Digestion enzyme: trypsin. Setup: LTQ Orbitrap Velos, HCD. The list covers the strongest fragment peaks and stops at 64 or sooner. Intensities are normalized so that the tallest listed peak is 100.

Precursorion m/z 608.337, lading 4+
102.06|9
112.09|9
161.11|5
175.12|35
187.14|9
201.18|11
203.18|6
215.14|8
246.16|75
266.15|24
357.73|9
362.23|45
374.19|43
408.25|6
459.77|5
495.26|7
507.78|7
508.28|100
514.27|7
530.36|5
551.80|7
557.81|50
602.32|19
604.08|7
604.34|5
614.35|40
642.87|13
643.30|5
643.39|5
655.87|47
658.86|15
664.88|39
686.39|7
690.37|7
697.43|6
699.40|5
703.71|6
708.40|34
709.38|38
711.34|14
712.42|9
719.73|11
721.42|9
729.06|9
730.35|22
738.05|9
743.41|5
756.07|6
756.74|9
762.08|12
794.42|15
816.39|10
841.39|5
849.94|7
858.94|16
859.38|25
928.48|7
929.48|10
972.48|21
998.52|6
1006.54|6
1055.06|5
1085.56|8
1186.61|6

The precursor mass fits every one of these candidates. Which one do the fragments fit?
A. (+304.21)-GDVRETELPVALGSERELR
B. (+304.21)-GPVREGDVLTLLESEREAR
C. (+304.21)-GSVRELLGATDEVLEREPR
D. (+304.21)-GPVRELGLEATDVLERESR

B. The counts of b and y ions that match are 5 for A, 20 for B, 4 for C and 7 for D.

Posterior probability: 0.99
Peak labels: 102.06 is immonium E, 112.09 is immonium R-NH3, 175.12 is y1+, 187.14 is int(LT-CO), 215.14 is int(LT), 246.16 is y2+, 266.15 is y4++, 357.73 is b4++, 362.23 is b1+, 374.19 is y6++, 495.26 is y8++, 508.28 is b7++, 514.27 is y4-NH3+, 530.36 is a3+, 551.80 is y9++, 557.81 is b8++, 602.32 is y10++, 604.08 is prec-NH3++++, 604.34 is prec-NH3++++ 13C, 614.35 is b9++, 655.87 is b10-H2O++, 658.86 is y11++, 664.88 is b10++, 690.37 is y18+++, 697.43 is b4-NH3+, 699.40 is y12-H2O++, 708.40 is y12++, 712.42 is b11-H2O++, 721.42 is b11++, 729.06 is b17+++, 730.35 is y6-NH3+, 794.42 is y14++, 849.94 is y15-H2O++, 858.94 is y15++, 859.38 is y7-NH3+, 928.48 is y16-NH3++, 972.48 is y8-NH3+, 998.52 is b7-NH3+, 1085.56 is y9-NH3+, 1186.61 is y10-NH3+